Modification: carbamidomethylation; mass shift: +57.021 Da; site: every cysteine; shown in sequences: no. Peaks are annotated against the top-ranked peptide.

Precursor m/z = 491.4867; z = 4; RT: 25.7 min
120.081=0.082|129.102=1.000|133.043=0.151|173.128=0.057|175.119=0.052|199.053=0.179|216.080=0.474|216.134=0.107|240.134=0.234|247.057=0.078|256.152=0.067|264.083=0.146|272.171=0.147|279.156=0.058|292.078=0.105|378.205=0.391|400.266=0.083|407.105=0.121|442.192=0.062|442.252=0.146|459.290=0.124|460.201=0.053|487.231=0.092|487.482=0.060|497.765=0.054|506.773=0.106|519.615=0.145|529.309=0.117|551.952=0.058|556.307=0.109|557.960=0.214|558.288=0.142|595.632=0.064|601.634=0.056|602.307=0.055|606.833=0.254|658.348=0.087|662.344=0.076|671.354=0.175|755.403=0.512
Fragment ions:
175.119,y1 +R
272.171,y2 +P
400.266,y3 +K
529.309,y4 +E
658.348,y5 +E
755.403,y6 +P
378.205,y6(2+)
442.252,y7(2+) +K
506.773,y8(2+) +E
556.307,y9(2+) +V
606.833,y10(2+) +T
671.354,y11(2+) +E
519.615,y13(3+) +SK
557.960,y14(3+) +D
601.634,y15(3+) +M
292.078,b2 +CM
407.105,b3 +D
256.152,y4-H2O(2+)
497.765,y8-H2O(2+)
662.344,y11-H2O(2+)
133.043,a1
264.083,a2
487.231,parent-NH3(4+)
216.134,internal-SK
460.201,internal-DSKE
487.482,parent-NH3(4+) M+1
Matches:
- CMDSKETVEKPEEKPR	secure
Modifications: only the fixed ones | Monoisotopic mass: 1961.9187 Da | Mass error: -0.5 ppm | Protein: Protein PRRC2C (Prrc2c, Q3TLH4) | Position in protein: 928-943 | Species: Mus musculus | Residues the ladder does not order: S4-K5

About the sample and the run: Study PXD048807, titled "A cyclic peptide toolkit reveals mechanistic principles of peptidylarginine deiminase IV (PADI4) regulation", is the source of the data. The sample was prepared from Mus musculus. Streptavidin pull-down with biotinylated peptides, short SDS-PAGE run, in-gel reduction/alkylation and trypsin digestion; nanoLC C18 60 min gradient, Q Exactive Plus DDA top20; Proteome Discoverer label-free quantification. Recorded for this sample: strain: E14 mouse embryonic stem cells; material: cell lysate; genotype: stable expression of human PADI4; extract: cyclic peptide pull-down. Digestion protease: trypsin. The fragmentation method was HCD.